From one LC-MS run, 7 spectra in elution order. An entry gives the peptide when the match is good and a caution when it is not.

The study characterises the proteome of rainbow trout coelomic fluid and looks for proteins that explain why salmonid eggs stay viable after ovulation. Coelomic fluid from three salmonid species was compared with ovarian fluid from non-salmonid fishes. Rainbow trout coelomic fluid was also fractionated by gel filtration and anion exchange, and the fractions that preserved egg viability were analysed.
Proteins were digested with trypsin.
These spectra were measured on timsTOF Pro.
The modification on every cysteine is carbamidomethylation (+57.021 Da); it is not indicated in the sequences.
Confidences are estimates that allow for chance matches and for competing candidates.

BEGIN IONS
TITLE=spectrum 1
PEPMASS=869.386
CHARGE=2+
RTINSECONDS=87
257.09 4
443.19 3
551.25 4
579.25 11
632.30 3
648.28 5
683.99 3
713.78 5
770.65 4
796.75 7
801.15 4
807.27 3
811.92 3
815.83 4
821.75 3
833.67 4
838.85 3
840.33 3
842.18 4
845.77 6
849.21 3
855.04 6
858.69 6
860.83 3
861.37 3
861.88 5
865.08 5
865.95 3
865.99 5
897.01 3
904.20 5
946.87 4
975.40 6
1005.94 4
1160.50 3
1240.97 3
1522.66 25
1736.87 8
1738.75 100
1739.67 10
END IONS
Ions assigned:
579.25 b5
1522.66 y14
Sequence: TNPEHPQTADGNEEAK
Assignment confidence: low

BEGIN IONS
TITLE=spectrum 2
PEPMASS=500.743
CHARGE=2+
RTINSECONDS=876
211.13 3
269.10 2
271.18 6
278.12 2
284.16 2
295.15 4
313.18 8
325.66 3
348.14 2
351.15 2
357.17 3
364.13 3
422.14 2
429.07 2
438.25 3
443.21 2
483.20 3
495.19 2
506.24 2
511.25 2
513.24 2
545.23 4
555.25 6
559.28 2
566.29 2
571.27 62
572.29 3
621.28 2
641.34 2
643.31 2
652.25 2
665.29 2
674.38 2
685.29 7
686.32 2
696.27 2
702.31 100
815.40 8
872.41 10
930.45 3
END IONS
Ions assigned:
295.15 y2-NH3
483.20 y4-NH3
571.27 y5
685.29 y6-NH3
702.31 y6
815.40 y7
872.41 y8
Sequence: AGGIMAGMHR
Assignment confidence: medium

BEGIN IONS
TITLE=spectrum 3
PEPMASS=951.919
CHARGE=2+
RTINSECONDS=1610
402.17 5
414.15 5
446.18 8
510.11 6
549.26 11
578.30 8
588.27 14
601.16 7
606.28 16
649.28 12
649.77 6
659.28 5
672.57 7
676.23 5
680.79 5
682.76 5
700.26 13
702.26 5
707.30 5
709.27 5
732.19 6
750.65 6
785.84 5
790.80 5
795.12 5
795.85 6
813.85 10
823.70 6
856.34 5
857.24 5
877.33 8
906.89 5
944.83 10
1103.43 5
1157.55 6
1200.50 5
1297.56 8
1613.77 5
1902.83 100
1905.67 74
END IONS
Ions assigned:
549.26 b6
588.27 b7-H2O
606.28 b7
649.28 y12++
813.85 y17++
1103.43 y10
1200.50 y11
1297.56 y12
1902.83 precursor
Sequence: LYGSAGGPPPEEGEDQGDK
Assignment confidence: fairly high

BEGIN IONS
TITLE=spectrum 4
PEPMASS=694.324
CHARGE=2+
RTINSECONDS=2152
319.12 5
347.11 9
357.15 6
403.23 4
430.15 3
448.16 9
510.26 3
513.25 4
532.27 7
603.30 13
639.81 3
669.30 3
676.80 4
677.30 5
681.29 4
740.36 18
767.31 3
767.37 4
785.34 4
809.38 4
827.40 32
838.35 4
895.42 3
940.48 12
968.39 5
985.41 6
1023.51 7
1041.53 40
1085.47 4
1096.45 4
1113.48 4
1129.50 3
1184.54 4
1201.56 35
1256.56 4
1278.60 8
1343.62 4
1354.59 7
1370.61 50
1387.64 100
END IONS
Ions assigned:
403.23 y4
532.27 y5
603.30 y6
785.34 b7
985.41 b9
1096.45 b10-NH3
1113.48 b10
1387.64 precursor
Sequence: TALMHACAEQAGK
Assignment confidence: medium

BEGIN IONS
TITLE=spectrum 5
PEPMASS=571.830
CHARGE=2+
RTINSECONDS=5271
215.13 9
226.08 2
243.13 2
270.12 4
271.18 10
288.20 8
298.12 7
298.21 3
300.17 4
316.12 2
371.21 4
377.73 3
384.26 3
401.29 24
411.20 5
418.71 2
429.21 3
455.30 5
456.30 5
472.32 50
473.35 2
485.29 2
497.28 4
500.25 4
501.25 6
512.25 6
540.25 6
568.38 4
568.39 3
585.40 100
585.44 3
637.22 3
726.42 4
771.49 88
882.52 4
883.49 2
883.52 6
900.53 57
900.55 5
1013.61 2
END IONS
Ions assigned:
215.13 a2
243.13 b2
271.18 y2-NH3
288.20 y2
298.12 int EW-H2O
298.21 int LAL
316.12 int EW
371.21 int WLA
377.73 y6-NH3++
384.26 y3-NH3
401.29 y3
411.20 int LEW-H2O
429.21 int LEW
455.30 y4-NH3
472.32 y4
500.25 int EWLA
540.25 b4-H2O
568.38 y5-NH3
585.40 y5
771.49 y6
882.52 y7-H2O
883.49 y7-NH3
900.53 y7
1013.61 y8
Sequence: ELEWLALIR
Assignment confidence: high

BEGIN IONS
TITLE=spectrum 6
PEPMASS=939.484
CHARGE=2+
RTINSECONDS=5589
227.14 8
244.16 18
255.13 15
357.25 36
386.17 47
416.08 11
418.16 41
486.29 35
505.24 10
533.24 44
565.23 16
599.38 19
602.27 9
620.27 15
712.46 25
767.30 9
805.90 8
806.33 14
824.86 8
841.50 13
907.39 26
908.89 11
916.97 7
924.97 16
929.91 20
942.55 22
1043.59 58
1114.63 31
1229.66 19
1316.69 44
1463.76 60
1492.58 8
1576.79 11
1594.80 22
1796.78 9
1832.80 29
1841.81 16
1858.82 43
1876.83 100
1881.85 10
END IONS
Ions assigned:
357.25 y3
486.29 y4
599.38 y5
712.46 y6
841.50 y7
942.55 y8
Sequence: VKGM[Oxidation]GADFGGTEILEPLK
Assignment confidence: fairly high

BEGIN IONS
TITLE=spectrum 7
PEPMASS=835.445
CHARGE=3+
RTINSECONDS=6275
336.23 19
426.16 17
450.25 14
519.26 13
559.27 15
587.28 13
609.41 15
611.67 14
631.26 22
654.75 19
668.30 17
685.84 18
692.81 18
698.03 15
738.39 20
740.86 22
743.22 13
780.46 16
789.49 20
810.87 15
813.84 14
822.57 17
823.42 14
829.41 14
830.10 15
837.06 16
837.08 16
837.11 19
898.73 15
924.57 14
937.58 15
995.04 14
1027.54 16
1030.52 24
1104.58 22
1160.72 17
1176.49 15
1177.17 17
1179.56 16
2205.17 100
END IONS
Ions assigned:
609.41 y5
2205.17 y20
Sequence: WLGYLGPHISAEEDDIVIVHLK
Assignment confidence: low